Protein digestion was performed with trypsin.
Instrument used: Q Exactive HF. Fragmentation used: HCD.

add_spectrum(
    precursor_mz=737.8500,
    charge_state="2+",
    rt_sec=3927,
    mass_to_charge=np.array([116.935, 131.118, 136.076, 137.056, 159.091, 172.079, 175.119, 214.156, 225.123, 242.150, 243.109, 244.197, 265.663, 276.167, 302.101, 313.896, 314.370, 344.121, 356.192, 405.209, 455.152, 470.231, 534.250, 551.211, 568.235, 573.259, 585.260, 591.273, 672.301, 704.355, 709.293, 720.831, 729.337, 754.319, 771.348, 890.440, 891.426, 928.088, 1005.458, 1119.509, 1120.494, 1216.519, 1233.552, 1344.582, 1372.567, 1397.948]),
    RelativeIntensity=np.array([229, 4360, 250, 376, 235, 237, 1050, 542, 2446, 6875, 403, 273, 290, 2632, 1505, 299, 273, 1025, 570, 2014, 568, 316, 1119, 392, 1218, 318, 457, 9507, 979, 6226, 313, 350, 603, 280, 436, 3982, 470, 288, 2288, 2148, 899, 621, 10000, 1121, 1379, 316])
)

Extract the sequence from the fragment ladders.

The neutral mass is 1473.685 Da for the 2+ precursor at m/z 737.8500.

y ladder, read from the C-terminal end, beginning with water plus a proton (19.018):
y1 175.119: +156.101 = R
y2 276.167: +101.048 = T
y3 405.209: +129.042 = E
y4 534.250: +129.041 = E
y5 591.273: +57.023 = G
y6 704.355: +113.082 = L/I
y7 890.440: +186.085 = W
y8 1005.458: +115.018 = D
y9 1119.509: +114.051 = N
y10 1233.552: +114.043 = N
Gap between the last y ion and the whole peptide (MH+): 241.14 = a gap that fits L/I + Q (order open)

From a start of one proton (1.007), the b ions read from the N-terminal end:
b2 242.150: +241.143 = a gap that fits L/I + Q (order open)
b3 356.192: +114.042 = N
b4 470.231: +114.039 = N
b5 585.260: +115.029 = D
b6 771.348: +186.088 = W

What the steps support is <gap 241.143>NNDWLGEETR; they leave the rest open. L is written for L/I.

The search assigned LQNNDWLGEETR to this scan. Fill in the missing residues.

The gap of 241.143 is LQ, calculated 241.143.
The whole peptide comes to 1473.685 Da, against 1473.685 measured.

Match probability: 99%
Fragment matches:
m/z 159.091: imm. W
m/z 175.119: y_1
m/z 214.156: a_2
m/z 225.123: b_2-NH3
m/z 242.150: b_2
m/z 243.109: int QN
m/z 276.167: y_2
m/z 344.121: int NND
m/z 356.192: b_3
m/z 405.209: y_3
m/z 470.231: b_4
m/z 534.250: y_4
m/z 568.235: b_5-NH3
m/z 573.259: y_5-H2O
m/z 585.260: b_5
m/z 591.273: y_5
m/z 672.301: y_11-H2O^2+
m/z 704.355: y_6
m/z 729.337: precursor-NH3^2+
m/z 754.319: b_6-NH3
m/z 771.348: b_6
m/z 890.440: y_7
m/z 1005.458: y_8
m/z 1119.509: y_9
m/z 1216.519: y_10-NH3
m/z 1233.552: y_10
m/z 1344.582: y_11-NH3